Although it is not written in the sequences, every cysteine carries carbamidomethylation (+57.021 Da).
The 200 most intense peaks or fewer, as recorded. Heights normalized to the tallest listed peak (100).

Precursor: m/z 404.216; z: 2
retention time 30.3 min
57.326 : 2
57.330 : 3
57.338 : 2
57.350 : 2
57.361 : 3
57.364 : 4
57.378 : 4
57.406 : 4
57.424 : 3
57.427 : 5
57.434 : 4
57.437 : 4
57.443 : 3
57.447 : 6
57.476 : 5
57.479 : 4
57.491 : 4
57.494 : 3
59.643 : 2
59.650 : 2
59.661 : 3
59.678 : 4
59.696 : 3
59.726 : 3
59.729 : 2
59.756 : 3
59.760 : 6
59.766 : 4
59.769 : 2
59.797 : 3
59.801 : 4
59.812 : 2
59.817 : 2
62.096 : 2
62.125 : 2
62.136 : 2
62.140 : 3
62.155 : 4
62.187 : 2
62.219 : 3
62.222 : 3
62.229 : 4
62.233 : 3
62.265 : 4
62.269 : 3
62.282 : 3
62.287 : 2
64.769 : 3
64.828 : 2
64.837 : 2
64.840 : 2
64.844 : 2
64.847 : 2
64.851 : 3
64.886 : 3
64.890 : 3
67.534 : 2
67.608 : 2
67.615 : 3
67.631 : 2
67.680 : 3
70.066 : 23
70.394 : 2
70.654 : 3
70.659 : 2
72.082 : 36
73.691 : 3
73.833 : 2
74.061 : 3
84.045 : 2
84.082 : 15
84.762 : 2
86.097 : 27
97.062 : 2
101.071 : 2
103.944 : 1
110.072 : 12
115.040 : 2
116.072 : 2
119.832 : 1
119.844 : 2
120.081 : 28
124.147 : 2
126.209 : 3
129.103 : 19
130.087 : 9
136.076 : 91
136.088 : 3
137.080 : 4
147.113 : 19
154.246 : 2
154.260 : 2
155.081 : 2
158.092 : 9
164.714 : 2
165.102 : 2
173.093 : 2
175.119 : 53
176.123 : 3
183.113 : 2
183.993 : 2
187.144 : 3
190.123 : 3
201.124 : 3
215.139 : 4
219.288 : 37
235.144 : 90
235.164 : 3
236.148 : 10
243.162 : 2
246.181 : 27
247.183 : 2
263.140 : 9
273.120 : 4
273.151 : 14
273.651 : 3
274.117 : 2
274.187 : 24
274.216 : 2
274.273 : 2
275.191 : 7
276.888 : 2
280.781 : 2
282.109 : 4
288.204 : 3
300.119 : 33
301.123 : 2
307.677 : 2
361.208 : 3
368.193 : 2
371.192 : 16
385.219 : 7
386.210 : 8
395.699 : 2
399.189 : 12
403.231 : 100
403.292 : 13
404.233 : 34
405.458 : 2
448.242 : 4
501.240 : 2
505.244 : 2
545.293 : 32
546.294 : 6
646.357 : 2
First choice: YVPSDVK
How sure: firm, 98%
Modified residues: none
Monoisotopic mass: 806.4174 Da
Species: Drosophila melanogaster
Explained peaks: 70.066 -> P immonium, 72.082 -> V immonium, 84.082 -> K-NH3 immonium, 129.103 -> y1-H2O+, 130.087 -> y1-NH3+, 136.076 -> Y immonium, 137.080 -> Y immonium 13C, 147.113 -> y1+, 235.144 -> a2+, 236.148 -> a2+ 13C, 246.181 -> y2+, 247.183 -> y2+ 13C, 263.140 -> b2+, 273.151 -> y5++, 273.651 -> y5++ 13C, 282.109 -> int PSD-H2O, 300.119 -> int PSD, 301.123 -> int PSD 13C, 361.208 -> y3+, 395.699 -> precursor-NH3++, 399.189 -> int VPSD, 448.242 -> y4+, 545.293 -> y5+, 546.294 -> y5+ 13C

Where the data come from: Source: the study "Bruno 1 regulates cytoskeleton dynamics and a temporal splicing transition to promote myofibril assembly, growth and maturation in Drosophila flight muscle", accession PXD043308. The sample comes from Drosophila melanogaster. The sample: material: flight muscle. Digestion: trypsin. Data were collected with HCD fragmentation on Q Exactive HF.